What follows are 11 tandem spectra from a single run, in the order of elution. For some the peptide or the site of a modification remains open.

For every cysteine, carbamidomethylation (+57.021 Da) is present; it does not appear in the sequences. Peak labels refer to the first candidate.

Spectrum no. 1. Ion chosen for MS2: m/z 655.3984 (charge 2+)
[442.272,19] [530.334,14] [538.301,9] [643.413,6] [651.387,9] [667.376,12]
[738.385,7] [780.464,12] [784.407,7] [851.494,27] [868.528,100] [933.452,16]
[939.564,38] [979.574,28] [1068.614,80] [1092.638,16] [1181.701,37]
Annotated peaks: 530.334 -> y5, 643.413 -> y6, 868.528 -> y8, 939.564 -> y9, 1068.614 -> y10, 1181.701 -> y11, 442.272 -> b4, 667.376 -> b6, 780.464 -> b7, 851.494 -> b8, 979.574 -> b9, 1092.638 -> b10, 538.301 -> b10-NH3^2, 651.387 -> PQLAQI internal
Rank 1: KLEAPQLAQIAK, 99%
Molecular formula: C59H104N16O17; Precursor mass error: +4.4 ppm; Share of listed intensity explained: 93%; Measured neutral mass: 1308.782 Da; Order taken from the database: P5-Q6, A11-K12

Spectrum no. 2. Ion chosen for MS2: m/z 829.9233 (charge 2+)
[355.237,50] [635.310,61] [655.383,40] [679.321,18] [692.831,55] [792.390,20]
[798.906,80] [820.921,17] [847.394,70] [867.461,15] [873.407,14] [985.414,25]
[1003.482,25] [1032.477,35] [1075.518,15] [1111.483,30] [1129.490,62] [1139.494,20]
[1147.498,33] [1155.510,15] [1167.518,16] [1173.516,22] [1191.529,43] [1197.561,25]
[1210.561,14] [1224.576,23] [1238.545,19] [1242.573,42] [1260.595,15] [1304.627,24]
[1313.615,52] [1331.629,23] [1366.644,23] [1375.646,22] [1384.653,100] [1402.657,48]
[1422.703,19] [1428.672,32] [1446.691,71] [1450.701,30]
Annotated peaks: 655.383 -> y7, 867.461 -> y9, 1191.529 -> y12, 1304.627 -> y13, 1375.646 -> y14, 1446.691 -> y15, 355.237 -> b4, 792.390 -> b8, 1173.516 -> y12-H2O, 679.321 -> y14-H2O^2, 1428.672 -> y15-H2O, 1197.561 -> b13-H2O, 820.921 -> precursor-H2O^2
Rank 1: LVAAIDGQPDPGGPTVK with an aluminium ion in place of three protons (+23.958 Da) (unlocalised), 40%
Measured neutral mass: 1657.832 Da

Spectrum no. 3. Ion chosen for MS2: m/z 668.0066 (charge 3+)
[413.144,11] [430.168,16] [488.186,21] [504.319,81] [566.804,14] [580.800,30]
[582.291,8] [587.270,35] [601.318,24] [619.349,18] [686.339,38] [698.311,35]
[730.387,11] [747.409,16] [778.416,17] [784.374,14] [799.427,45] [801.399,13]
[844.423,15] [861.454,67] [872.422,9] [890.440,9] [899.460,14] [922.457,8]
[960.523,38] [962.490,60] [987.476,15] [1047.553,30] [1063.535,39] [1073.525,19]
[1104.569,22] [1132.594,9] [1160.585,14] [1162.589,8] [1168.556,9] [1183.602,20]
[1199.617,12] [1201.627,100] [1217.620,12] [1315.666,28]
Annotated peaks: nothing assigned
Rank 1: unidentified
Measured neutral mass: 2000.998 Da

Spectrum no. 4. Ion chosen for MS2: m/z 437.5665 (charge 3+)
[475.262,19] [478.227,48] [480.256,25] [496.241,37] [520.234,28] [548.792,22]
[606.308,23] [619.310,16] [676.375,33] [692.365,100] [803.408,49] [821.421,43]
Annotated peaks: 480.256 -> y3, 692.365 -> y5, 821.421 -> y6, 475.262 -> y7^2, 548.792 -> y8^2, 606.308 -> y9^2, 619.310 -> b5, 803.408 -> y6-H2O
Rank 1: VDFKEP[Oxidation]VWFK, 45%; VDFKEPVW[Oxidation]FK, 25%
The doubt is over which residue is modified.
Measured neutral mass: 1309.678 Da

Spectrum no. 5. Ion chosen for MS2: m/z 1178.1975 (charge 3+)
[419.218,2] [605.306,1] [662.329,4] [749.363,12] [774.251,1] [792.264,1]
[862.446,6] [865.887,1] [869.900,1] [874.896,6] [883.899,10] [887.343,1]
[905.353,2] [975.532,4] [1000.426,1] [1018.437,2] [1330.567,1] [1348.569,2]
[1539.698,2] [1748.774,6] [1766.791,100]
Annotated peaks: 1766.791 -> b16, 883.899 -> b16^2, 1748.774 -> b16-H2O, 874.896 -> b16-H2O^2
Rank 1: SFPDTDSSFSYFKSVAGNLNLVHTTETCNYM, 35%
Measured neutral mass: 3531.571 Da

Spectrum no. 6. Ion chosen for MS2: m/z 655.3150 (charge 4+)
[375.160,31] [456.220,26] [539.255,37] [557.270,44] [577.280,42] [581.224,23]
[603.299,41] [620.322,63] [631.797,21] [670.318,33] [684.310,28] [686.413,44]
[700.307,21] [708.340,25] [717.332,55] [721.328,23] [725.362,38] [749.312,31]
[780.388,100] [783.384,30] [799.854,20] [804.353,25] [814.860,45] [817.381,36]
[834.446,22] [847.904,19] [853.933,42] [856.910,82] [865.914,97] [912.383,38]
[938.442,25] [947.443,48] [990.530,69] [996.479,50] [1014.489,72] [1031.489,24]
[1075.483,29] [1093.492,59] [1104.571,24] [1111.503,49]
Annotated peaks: 804.353 -> y7, 1014.489 -> y9, 817.381 -> y15^2, 865.914 -> y16^2, 947.443 -> y17^2, 1031.489 -> y19^2, 557.270 -> b7, 725.362 -> b9, 996.479 -> y9-H2O, 1111.503 -> y10-NH3, 856.910 -> y16-H2O^2, 938.442 -> y17-H2O^2, 539.255 -> b7-H2O, 708.340 -> b9-NH3, 603.299 -> PFFNP internal
Rank 1: GLAGSGNPAYPGGPFFNPLGFGKDEK and an aluminium ion in place of three protons (+23.958 Da), position not fixed by the fragments, 40%
Measured neutral mass: 2617.231 Da

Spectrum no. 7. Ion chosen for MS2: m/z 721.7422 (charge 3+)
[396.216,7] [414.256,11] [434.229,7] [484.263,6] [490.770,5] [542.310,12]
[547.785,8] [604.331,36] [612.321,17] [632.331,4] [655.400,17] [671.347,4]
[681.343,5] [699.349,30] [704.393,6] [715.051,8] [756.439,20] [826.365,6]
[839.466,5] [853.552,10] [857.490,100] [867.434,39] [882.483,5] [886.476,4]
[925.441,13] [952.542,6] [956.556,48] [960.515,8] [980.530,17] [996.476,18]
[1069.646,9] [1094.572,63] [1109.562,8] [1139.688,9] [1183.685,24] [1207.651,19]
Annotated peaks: nothing assigned
Rank 1: unassigned
Measured neutral mass: 2162.205 Da

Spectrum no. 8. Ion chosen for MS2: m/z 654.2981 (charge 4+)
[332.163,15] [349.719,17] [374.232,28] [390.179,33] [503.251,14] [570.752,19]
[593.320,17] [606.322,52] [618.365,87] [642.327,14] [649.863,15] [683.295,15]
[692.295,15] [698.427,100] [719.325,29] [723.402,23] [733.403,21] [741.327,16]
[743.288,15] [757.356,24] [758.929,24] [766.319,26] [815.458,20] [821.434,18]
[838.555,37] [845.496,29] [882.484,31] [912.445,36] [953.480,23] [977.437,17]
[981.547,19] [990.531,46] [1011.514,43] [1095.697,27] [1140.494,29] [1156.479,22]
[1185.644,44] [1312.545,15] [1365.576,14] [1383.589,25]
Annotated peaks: nothing assigned
Rank 1: unknown
Measured neutral mass: 2613.163 Da

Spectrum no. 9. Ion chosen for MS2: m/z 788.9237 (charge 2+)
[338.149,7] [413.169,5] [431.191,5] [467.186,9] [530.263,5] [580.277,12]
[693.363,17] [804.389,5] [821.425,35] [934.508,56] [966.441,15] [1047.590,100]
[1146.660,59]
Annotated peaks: 338.149 -> y2, 580.277 -> y4, 693.363 -> y5, 821.425 -> y6, 934.508 -> y7, 1047.590 -> y8, 1146.660 -> y9, 431.191 -> b5, 530.263 -> b6, 804.389 -> y6-NH3
Rank 1: GSTGQVLLQLLEM[Dioxidation]R, 85%
Molecular formula: C66H117N19O23S; Precursor mass error: +2.4 ppm; Share of listed intensity explained: 91%; Measured neutral mass: 1575.833 Da; Order taken from the database: G1-Q5, L11-E12, M13-R14

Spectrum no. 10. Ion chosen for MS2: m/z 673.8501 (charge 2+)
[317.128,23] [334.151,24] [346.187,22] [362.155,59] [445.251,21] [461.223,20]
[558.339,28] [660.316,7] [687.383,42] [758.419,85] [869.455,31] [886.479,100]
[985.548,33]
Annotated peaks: 346.187 -> y3, 445.251 -> y4, 558.339 -> y5, 687.383 -> y6, 758.419 -> y7, 886.479 -> y8, 985.548 -> y9, 362.155 -> b2, 461.223 -> b3, 660.316 -> b5, 869.455 -> y8-NH3
Rank 1: [Formyl]-WFVQAELVNGR, 90%
Molecular formula: C62H91N17O17; Precursor mass error: +5.8 ppm; Share of listed intensity explained: 91%; Measured neutral mass: 1345.686 Da; Order taken from the database: W1-F2, N9-R11

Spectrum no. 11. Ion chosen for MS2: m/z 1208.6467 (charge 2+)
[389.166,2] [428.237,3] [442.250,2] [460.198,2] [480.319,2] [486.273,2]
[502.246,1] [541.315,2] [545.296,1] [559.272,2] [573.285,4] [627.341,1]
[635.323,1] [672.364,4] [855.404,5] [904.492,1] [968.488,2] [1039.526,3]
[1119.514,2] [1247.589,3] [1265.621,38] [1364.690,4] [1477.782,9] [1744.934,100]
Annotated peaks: 635.323 -> y5, 855.404 -> y7, 968.488 -> y8, 1039.526 -> y9, 1265.621 -> y11, 1364.690 -> y12, 1477.782 -> y13, 1744.934 -> y16, 389.166 -> b3, 502.246 -> b4, 573.285 -> b5, 545.296 -> a5, 480.319 -> PGILV internal
Rank 1: WAMLAVPGILVPEALGYGNW[Dioxidation]VK, 85%
Molecular formula: C115H174N26O29S; Precursor mass error: +5.3 ppm; Share of listed intensity explained: 89%; Measured neutral mass: 2415.279 Da; Order taken from the database: W1-M3, P7-I9, P12-E13, G16-Y17, G18-K22

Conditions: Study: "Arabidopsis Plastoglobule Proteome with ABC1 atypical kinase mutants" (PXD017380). Sample organism: Arabidopsis thaliana. The sample: strain: Col-0; time: 2.5 weeks growth; medium: soil, 16 hour photoperiod. Protease for the digest: trypsin. Acquired on Q Exactive.